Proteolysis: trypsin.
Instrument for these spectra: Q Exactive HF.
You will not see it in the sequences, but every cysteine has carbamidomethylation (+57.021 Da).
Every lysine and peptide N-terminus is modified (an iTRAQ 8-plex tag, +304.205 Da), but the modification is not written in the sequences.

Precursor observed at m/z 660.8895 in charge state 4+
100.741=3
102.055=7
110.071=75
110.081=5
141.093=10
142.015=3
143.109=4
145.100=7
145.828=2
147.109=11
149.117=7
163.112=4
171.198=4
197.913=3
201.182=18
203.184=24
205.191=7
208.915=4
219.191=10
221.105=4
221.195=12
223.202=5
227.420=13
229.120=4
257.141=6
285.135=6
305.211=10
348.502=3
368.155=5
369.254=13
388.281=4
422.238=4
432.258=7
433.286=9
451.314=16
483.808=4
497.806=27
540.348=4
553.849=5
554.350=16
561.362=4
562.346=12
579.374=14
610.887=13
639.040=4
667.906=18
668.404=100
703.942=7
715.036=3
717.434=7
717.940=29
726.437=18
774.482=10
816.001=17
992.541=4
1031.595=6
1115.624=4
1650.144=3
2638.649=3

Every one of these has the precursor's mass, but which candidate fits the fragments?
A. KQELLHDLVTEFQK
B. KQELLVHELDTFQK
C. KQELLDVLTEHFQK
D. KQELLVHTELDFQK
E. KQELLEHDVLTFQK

Answer: C

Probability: 99%
Fragment ions:
| m/z | ion |
|---|---|
| 102.055 | immonium E |
| 110.071 | immonium H |
| 257.141 | internal HF-CO |
| 285.135 | internal HF |
| 305.211 | whole tag |
| 368.155 | internal TEH |
| 369.254 | b1++ |
| 432.258 | y4++ |
| 433.286 | b2++ |
| 451.314 | y1 |
| 497.806 | b3++ |
| 554.350 | b4++ |
| 561.362 | y2-H2O |
| 562.346 | y2-NH3 |
| 579.374 | y2 |
| 610.887 | b5++ |
| 639.040 | b11+++ |
| 668.404 | b6++ |
| 717.940 | b7++ |
| 726.437 | y3 |
| 774.482 | b8++ |
| 816.001 | b9-H2O++ |
| 992.541 | y5 |
| 1031.595 | b12++ |